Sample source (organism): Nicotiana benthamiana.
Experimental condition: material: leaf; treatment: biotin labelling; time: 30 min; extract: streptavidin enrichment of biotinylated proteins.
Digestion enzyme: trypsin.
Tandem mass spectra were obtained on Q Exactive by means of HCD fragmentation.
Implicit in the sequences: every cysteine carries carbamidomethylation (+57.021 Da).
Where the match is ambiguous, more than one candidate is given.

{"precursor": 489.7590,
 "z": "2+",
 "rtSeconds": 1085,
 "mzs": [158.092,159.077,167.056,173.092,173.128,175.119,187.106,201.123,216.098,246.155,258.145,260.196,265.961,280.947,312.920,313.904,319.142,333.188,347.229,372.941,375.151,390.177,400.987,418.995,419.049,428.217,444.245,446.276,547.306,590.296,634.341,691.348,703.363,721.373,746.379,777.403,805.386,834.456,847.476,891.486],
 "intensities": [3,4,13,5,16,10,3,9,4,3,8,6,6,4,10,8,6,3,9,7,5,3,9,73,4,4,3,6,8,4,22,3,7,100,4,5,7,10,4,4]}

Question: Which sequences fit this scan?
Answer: SGISSAESLK (0.99)

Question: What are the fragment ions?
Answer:
| m/z | ion |
|---|---|
| 159.077 | internal-SA |
| 173.128 | internal-IS-28 |
| 201.123 | internal-IS |
| 258.145 | b3 |
| 260.196 | y2 |
| 347.229 | y3 |
| 375.151 | internal-SSAE |
| 547.306 | y5 |
| 634.341 | y6 |
| 703.363 | y7-18 |
| 721.373 | y7 |
| 834.456 | y8 |
| 891.486 | y9 |

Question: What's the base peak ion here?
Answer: m/z 721.373 is identified as y7, representing the last 7 residues (SSAESLK), charge 1+.

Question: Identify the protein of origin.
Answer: Ovalbumin (SERPINB14, P01012, Gallus gallus), residues 314 to 323.

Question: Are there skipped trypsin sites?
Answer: Zero missed sites.